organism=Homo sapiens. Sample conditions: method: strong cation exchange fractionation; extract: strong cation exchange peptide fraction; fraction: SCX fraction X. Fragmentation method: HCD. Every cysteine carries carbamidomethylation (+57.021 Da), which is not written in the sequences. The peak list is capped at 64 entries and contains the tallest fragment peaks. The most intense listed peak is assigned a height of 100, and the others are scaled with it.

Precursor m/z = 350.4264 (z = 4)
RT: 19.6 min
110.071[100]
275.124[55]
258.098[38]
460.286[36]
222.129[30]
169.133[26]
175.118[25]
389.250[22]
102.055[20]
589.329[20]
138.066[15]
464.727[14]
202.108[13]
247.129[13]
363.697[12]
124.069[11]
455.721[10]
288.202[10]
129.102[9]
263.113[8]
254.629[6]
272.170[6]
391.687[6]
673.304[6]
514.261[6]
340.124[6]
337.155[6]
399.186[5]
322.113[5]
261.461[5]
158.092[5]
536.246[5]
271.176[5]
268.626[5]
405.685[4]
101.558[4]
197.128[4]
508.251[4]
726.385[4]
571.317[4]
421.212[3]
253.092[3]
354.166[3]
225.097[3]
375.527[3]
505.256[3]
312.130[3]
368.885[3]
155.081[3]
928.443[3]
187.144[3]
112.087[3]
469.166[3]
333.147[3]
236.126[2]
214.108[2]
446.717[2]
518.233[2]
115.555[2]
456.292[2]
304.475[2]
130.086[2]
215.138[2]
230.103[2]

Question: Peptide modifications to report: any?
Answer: Nope.

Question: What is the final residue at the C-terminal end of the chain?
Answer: Residue: arginine (R).

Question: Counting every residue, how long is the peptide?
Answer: 12 residues in total.

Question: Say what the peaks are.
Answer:
102.055	imm. E
110.071	imm. H
112.087	imm. R-NH3
138.066	b(2)(2+)
158.092	y(1)-NH3
169.133	int. PV-CO
175.118	y(1)
187.144	int. TL-CO
197.128	int. PV
215.138	int. TL
225.097	int. DH-CO
236.126	b(4)(2+)
247.129	a(2)
253.092	int. DH
271.176	y(2)-NH3
275.124	b(2)
288.202	y(2)
322.113	int. SDH-H2O
337.155	b(6)(2+)
340.124	int. SDH
354.166	b(3)-H2O
363.697	y(6)(2+)
375.527	y(10)(3+)
389.250	y(3)
399.186	int. PVSD
405.685	b(7)(2+)
421.212	y(7)(2+)
455.721	y(8)-H2O(2+)
460.286	y(4)
464.727	y(8)(2+)
469.166	int. SDHE
505.256	y(9)-H2O(2+)
514.261	y(9)(2+)
536.246	int. PVSDH
571.317	y(5)-H2O
589.329	y(5)
673.304	b(6)
726.385	y(6)
928.443	y(8)

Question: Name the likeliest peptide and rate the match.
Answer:
  HHPVSDHEATLR	0.99